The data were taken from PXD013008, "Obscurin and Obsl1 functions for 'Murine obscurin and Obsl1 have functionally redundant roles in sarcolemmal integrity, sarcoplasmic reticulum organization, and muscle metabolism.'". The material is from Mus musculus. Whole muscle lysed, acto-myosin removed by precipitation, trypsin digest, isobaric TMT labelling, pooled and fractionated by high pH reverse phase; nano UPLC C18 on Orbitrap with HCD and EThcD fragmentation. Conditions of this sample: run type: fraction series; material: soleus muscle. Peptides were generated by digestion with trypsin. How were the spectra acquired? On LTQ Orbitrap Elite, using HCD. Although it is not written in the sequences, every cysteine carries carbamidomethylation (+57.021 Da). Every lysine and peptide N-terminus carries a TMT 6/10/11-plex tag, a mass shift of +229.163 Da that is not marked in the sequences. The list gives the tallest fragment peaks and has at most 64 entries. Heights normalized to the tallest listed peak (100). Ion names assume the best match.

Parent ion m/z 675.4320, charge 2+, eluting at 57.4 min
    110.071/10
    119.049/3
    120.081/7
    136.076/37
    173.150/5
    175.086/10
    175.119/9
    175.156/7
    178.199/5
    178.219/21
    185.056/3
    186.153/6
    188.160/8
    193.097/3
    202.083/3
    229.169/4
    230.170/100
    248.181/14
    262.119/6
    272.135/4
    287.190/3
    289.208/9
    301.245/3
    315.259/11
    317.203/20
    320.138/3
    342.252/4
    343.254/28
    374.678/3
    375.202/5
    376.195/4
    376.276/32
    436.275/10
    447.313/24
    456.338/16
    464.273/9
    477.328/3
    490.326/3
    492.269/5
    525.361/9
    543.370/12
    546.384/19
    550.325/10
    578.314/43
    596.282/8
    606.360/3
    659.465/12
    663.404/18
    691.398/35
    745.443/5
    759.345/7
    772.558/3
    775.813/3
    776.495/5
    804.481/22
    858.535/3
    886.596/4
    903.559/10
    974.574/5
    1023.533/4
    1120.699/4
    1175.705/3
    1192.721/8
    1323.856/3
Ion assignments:
* 230.170 = whole tag
* 578.314 = b3
* 691.398 = b4
* 376.276 = y1
* 447.313 = y2
* 804.481 = b5
* 317.203 = b1
* 546.384 = y3
* 663.404 = a4
* 659.465 = y4
* 903.559 = b6
* 436.275 = a2
* 550.325 = a3
* 464.273 = b2
* 289.208 = a1
* 120.081 = imm. F
* 974.574 = b7
* 375.202 = int. FNL
* 886.596 = y6
* 772.558 = y5
Proposed peptide: SFNLIVAK
Probability correct: 0.99
Elemental formula: C58[13C]8H110N12[15N]2O15; Monoisotopic mass: 1348.8484 Da; Intensity explained: 55%; Bond coverage: 7 of 7; From protein: Carnitine O-palmitoyltransferase 2, mitochondrial (Cpt2, P52825); Residues: 355-362; Protein's organism: Mus musculus